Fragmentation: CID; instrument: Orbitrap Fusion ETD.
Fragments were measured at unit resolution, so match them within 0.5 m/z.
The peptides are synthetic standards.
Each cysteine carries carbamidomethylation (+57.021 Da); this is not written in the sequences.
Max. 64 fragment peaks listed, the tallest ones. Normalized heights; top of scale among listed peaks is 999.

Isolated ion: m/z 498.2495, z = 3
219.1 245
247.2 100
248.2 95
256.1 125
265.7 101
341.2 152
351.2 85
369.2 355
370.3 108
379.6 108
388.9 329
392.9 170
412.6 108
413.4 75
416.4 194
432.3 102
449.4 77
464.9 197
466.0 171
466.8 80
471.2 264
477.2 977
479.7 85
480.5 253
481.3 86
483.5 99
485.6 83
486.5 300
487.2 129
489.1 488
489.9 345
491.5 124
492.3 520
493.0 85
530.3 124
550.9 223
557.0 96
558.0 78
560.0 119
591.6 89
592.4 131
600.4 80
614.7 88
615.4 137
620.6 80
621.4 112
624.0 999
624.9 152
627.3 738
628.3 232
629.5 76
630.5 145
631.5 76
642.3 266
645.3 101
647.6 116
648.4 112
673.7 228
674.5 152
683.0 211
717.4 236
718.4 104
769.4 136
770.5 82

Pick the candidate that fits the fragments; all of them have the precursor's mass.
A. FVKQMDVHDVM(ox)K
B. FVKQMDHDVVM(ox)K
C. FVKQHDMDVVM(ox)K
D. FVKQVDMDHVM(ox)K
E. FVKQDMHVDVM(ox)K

D = FVKQVDMDHVM(ox)K. How many b and y ions does each candidate match? 9 for A, 8 for B, 9 for C, 12 for D and 8 for E.

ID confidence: 99%
Peak labels: [(530.3, "y4"), (645.3, "y5 +D"), (388.9, "y6++ +M"), (560.0, "y9++ +QVD"), (624.0, "y10++ +K"), (449.4, "y11+++ +V"), (247.2, "b2 +FV"), (717.4, "b6"), (600.4, "b10++"), (219.1, "a2"), (550.9, "b9++ or y9-H2O++"), (673.7, "y11++ or b11++"), (492.3, "precursor-H2O+++"), (718.4, "b6 13C")]